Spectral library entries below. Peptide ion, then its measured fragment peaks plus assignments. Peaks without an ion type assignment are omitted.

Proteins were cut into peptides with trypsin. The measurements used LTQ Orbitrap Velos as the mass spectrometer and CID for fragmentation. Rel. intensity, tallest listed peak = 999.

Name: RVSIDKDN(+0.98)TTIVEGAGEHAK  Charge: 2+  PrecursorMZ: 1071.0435
355.2078 ... 60 <y3> | 541.2745 ... 72 <y5> | 554.2920 ... 73 <b5-NH3> | 571.3186 ... 999 <b5> | 651.3245 ... 66 <y7-H2O> | 669.3301 ... 411 <y7> | 699.4134 ... 161 <b6> | 780.3602 ... 79 <y8-H2O>
796.4292 ... 78 <b7-H2O> | 798.3708 ... 158 <y8> | 814.4401 ... 664 <b7> | 897.4396 ... 247 <y9> | 929.4675 ... 733 <b8> | 953.4684 ... 65 <b18-H2O++> | 953.9636 ... 85 <b18-NH3++> | 962.4728 ... 310 <b18++>
983.9871 ... 97 <y19-H2O++> | 988.9874 ... 134 <b19-H2O++> | 997.9915 ... 695 <b19++> | 1194.6096 ... 89 <y12-H2O> | 1212.6219 ... 579 <y12> | 1244.6453 ... 149 <b11> | 1309.6331 ... 90 <y13-H2O> | 1327.6460 ... 502 <y13>
1343.7123 ... 179 <b12> | 1424.6598 ... 62 <y14-H2O> | 1425.6572 ... 64 <y14-NH3> | 1442.6707 ... 131 <y14> | 1472.7557 ... 357 <b13> | 1552.7563 ... 142 <y15-H2O> | 1570.7686 ... 570 <y15> | 1600.8170 ... 103 <b15>
1786.8817 ... 157 <b17>
Confidence in the match: 99%